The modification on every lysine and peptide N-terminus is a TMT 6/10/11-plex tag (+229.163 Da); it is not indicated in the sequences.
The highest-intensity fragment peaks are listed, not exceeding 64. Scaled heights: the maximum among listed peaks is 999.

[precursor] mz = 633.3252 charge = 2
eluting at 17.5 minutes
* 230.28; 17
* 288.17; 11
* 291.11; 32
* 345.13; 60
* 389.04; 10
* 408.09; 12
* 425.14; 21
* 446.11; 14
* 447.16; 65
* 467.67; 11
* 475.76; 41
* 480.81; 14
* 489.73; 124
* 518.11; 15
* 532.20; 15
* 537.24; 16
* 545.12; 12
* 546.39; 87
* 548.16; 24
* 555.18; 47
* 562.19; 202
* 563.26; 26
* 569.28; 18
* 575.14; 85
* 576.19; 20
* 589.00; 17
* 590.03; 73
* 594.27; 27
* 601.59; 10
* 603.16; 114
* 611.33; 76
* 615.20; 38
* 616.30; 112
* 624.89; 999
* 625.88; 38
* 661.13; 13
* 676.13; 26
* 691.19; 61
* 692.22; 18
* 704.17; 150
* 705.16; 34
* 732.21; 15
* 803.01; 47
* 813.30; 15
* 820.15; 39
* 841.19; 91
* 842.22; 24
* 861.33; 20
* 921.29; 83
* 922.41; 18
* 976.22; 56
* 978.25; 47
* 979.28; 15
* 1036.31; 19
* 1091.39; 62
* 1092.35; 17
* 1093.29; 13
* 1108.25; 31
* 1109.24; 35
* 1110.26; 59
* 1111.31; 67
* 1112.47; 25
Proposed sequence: DTEEHHLR
Chance of being right: 0.99
PTMs: only the fixed ones; Elemental formula: C50[13C]4H85N16[15N]O18; Monoisotopic mass: 1264.6363 Da; Mass error: -0.4 ppm; Share of listed intensity explained: 36%; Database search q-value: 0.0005; Measured neutral mass: 1264.636 Da; Peptide ends: one end was not made by the enzyme; Order not fixed by the main ion series: none
Ion assignments: y3 = 425.14, y4 = 562.19, y5 = 691.19, y6 = 820.15, y7 = 921.29, b1 = 345.13, b3 = 575.14, b4 = 704.17, b5 = 841.19, b6 = 978.25, b6^2+ = 489.73, b7 = 1091.39, b7^2+ = 546.39, y4 isotope = 563.26, b3 isotope = 576.19, y5 isotope = 692.22, b4 isotope = 705.16, b5 isotope = 842.22, y7 isotope = 922.41, b6 isotope = 979.28, b7 isotope = 1092.35

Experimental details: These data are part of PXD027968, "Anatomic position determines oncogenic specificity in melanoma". The biological material was derived from Homo sapiens. Conditions of this sample: strain: WM3918; material: melanoma cells; genotype: CRKL overexpression; extract: anti-V5 immunoprecipitation; multiplexed groups: V5-tagged CRKL bait (6 replicates) and untagged CRKL control (5 replicates). The proteins had been digested by trypsin. Which instrument and fragmentation? Orbitrap Fusion Lumos and CID. Fragment m/z values are accurate only to about 0.5.